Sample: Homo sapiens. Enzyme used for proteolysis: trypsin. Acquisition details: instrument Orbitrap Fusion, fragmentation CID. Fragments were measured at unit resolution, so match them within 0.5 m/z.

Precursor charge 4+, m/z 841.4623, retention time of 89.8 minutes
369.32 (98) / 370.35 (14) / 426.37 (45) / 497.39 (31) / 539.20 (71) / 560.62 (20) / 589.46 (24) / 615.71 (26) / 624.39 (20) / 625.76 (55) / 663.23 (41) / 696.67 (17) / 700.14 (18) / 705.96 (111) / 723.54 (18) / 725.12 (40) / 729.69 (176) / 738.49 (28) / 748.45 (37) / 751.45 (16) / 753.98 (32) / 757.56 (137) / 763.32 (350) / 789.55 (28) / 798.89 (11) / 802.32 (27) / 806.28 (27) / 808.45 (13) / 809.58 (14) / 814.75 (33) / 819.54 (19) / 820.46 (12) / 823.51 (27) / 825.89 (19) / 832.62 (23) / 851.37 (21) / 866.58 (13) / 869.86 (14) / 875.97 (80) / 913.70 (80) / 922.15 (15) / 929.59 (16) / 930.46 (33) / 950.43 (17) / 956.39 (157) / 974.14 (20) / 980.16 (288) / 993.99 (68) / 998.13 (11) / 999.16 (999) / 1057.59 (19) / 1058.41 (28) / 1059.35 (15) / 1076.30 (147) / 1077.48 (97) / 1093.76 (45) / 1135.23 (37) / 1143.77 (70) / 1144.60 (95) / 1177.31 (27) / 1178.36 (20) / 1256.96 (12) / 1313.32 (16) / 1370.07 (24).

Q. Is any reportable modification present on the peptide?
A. Yes. To be listed: a TMT 6/10/11-plex tag on the N-terminus.

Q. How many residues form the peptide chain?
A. Peptide length = 32 residues.

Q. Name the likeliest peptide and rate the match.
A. [+229.1629]-QRHELLLGAGSGPGAGQQQATPGALLQAGPPR - confident, 99%

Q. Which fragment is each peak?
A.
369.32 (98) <y3> / 370.35 (14) <y3 M+1> / 426.37 (45) <y4> / 497.39 (31) <none> / 539.20 (71) <none> / 560.62 (20) <none> / 589.46 (24) <none> / 615.71 (26) <none> / 624.39 (20) <none> / 625.76 (55) <none> / 663.23 (41) <none> / 696.67 (17) <none> / 700.14 (18) <none> / 705.96 (111) <b19+++> / 723.54 (18) <none> / 725.12 (40) <b12++> / 729.69 (176) <b20+++> / 738.49 (28) <y7> / 748.45 (37) <none> / 751.45 (16) <none> / 753.98 (32) <none> / 757.56 (137) <b21-H2O+++ or b21-NH3+++> / 763.32 (350) <b21+++> / 789.55 (28) <none> / 798.89 (11) <none> / 802.32 (27) <b14++> / 806.28 (27) <none> / 808.45 (13) <none> / 809.58 (14) <none> / 814.75 (33) <none> / 819.54 (19) <none> / 820.46 (12) <none> / 823.51 (27) <none> / 825.89 (19) <none> / 832.62 (23) <none> / 851.37 (21) <none> / 866.58 (13) <none> / 869.86 (14) <none> / 875.97 (80) <b25+++> / 913.70 (80) <none> / 922.15 (15) <none> / 929.59 (16) <none> / 930.46 (33) <none> / 950.43 (17) <none> / 956.39 (157) <b27+++> / 974.14 (20) <none> / 980.16 (288) <b28+++> / 993.99 (68) <none> / 998.13 (11) <none> / 999.16 (999) <b29+++> / 1057.59 (19) <none> / 1058.41 (28) <none> / 1059.35 (15) <none> / 1076.30 (147) <none> / 1077.48 (97) <none> / 1093.76 (45) <b20++> / 1135.23 (37) <b21-H2O++> / 1143.77 (70) <none> / 1144.60 (95) <b21++> / 1177.31 (27) <none> / 1178.36 (20) <none> / 1256.96 (12) <none> / 1313.32 (16) <none> / 1370.07 (24) <b26++>.

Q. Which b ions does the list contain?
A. b12, b14, b19, b20, b21, b25, b26, b27, b28 and b29.

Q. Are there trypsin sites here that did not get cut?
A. 1 left uncut: after R2.

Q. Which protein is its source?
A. U5 small nuclear ribonucleoprotein 40 kDa protein (SNRNP40, Q96DI7), residues 20 to 51.

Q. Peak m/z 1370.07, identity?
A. The peak at m/z 1370.07 is assigned to b26++, which represents the first 26 residues (QRHELLLGAGSGPGAGQQQATPGALL), charge 2+.